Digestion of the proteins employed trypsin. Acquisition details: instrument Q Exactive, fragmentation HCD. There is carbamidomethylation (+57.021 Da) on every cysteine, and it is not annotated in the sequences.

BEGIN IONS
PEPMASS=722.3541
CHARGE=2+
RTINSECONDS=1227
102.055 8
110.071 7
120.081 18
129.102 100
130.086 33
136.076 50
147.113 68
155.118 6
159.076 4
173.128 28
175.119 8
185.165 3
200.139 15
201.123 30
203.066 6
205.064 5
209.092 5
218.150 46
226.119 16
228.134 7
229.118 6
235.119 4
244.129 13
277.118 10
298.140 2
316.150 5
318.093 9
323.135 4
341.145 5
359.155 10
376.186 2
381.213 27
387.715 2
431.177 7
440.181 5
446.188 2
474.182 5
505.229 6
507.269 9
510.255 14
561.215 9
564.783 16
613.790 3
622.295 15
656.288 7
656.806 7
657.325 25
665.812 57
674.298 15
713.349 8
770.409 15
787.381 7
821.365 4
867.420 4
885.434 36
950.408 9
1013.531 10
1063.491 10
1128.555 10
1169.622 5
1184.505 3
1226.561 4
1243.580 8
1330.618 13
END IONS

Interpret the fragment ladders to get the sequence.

The precursor at m/z 722.3541, charge 2+, has a neutral mass of 1442.694 Da.

y fragments, read from the C-terminus, starting with one water and one proton (19.018):
y1 147.113: +128.095 = K
y2 218.150: +71.037 = A
y3 381.213: +163.063 = Y
y4 510.255: +129.042 = E
y5 657.325: +147.070 = F
y6 770.409: +113.084 = L/I
y7 885.434: +115.025 = D
y8 1013.531: +128.097 = K
y9 1128.555: +115.024 = D
y10 1243.580: +115.025 = D
y11 1330.618: +87.038 = S
From the end of the y ladder to the whole peptide (MH+): 113.08 = L/I

Start at 1.007 (a proton) and follow the b series from the N-terminus:
b2 201.123: +200.116 = a mass that would fit L/I + S, or T + V
b3 316.150: +115.027 = D
b4 431.177: +115.027 = D
b6 674.298: +243.121 = a mass that would fit D + K, or R + S
b7 787.381: +113.083 = L/I
b9 1063.491: +276.110 = a mass that would fit E + F
b10 1226.561: +163.070 = Y
From the final b ion to the full peptide (MH+, water subtracted): 199.13 = a mass that would fit A + K

Answer: the peptide is ISDDKDIFEYAK, with calculated mass 1442.693 Da. Note that the steps do not separate L from I.

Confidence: 99%
Fragment ions: 147.113 [y1], 218.150 [y2], 381.213 [y3], 510.255 [y4], 657.325 [y5], 770.409 [y6], 885.434 [y7], 1013.531 [y8], 507.269 [y8++], 1128.555 [y9], 564.783 [y9++], 1243.580 [y10], 622.295 [y10++], 1330.618 [y11], 665.812 [y11++], 201.123 [b2], 316.150 [b3], 431.177 [b4], 674.298 [b6], 787.381 [b7], 1063.491 [b9], 1226.561 [b10], 129.102 [y1-H2O], 130.086 [y1-NH3], 200.139 [y2-H2O], 867.420 [y7-H2O], 656.806 [y11-H2O++], 298.140 [b3-H2O], 656.288 [b6-H2O], 173.128 [a2], 713.349 [p-H2O++], 203.066 [internal SD], 229.118 [internal DI], 244.129 [internal DK], 277.118 [internal FE], 318.093 [internal SDD], 359.155 [internal DDK], 376.186 [internal DIF], 440.181 [internal FEY], 446.188 [internal SDDK], 474.182 [internal DDKD], 505.229 [internal DIFE], 102.055 [imm(E)], 120.081 [imm(F)], 136.076 [imm(Y)]